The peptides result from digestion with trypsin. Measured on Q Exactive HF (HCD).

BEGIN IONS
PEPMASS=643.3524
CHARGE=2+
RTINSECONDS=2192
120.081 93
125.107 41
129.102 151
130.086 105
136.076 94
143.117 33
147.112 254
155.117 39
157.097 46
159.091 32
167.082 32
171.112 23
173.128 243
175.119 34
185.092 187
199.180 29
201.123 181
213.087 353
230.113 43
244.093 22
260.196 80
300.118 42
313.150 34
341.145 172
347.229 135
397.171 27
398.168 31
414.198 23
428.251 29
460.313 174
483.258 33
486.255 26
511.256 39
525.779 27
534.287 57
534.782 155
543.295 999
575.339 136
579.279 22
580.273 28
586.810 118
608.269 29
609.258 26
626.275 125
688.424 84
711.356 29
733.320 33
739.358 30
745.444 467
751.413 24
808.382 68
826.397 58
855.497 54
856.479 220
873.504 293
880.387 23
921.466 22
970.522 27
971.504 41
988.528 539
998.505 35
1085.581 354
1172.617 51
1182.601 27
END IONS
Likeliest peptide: LSPDQGLDLSIK [very high]
PTMs: none; Molecular formula: C56H96N14O20; Monoisotopic mass: 1284.6925 Da; Mass error: -1.8 ppm; Observed mass: 1284.690 Da
Assigned peaks: 129.10 y1-18, 130.09 y1-17, 143.12 GL-28 internal, 147.11 y1, 157.10 SP-28 internal, 167.08 SP-18 internal, 171.11 GL internal, 173.13 a2, 185.09 SP internal, 201.12 b2, 213.09 PD internal, 244.09 DQ internal, 260.20 y2, 300.12 SPD internal, 341.15 PDQ internal, 347.23 y3, 398.17 PDQG internal, 414.20 DQGL internal, 428.25 y8-18^2, 460.31 y4, 486.26 y9-17^2, 534.29 y10-18^2, 534.78 y10-17^2, 543.30 y10^2, 575.34 y5, 580.27 b6-18, 586.81 y11^2, 626.28 PDQGLD internal, 688.42 y6, 745.44 y7, 808.38 b8-18, 826.40 b8, 855.50 y8-18, 856.48 y8-17, 873.50 y8, 921.47 b9-18, 970.52 y9-18, 971.50 y9-17, 988.53 y9, 1085.58 y10, 1172.62 y11